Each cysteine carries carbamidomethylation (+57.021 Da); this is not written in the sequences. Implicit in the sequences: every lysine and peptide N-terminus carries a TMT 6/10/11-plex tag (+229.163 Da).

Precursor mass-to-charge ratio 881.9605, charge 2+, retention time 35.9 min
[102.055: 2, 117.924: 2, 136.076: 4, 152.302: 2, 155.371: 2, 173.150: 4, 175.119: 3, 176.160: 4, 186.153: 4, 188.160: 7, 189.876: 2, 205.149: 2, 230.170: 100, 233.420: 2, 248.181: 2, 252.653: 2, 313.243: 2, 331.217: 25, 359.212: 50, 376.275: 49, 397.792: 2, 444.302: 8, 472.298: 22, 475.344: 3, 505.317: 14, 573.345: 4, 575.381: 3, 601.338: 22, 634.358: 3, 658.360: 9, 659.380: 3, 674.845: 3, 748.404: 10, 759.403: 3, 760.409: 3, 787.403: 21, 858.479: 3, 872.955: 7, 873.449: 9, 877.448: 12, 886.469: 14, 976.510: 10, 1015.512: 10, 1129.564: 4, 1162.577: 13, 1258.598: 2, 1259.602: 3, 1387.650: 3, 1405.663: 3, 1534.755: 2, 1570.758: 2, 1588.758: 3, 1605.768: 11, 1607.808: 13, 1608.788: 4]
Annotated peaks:
y1 +K 376.275
y2 +Q[+0.9840] 505.317
y3 +E 634.358
y4 +N 748.404
y5 +E 877.448
y6 +V 976.510
y8 +GE 1162.577
b1 +E 359.212
b2 +L 472.298
b3 +E 601.338
b4 +G 658.360
b5 +E 787.403
b6 +V 886.469
b7 +E 1015.512
b8 +N 1129.564
b9 +E 1258.598
b10 +Q[+0.9840] 1387.650
a1 331.217
a2 444.302
a3 573.345
a5 759.403
a6 858.479
parent-H2O 2+ 872.955
parent-NH3 2+ 873.449
immonium E 102.055
intact tag 230.170
b9 isotope 1259.602
Match: ELEGEVENEQ[+0.9840]K 99%
Mods: deamidation on Q10
Error: +1.5 ppm
Intensity explained: 82%
Backbone bonds with an ion: 10 of 10

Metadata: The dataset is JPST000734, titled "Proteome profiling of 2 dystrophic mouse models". Biological source: Mus musculus. Proteins were digested with trypsin. Run on Q Exactive, fragmented with HCD.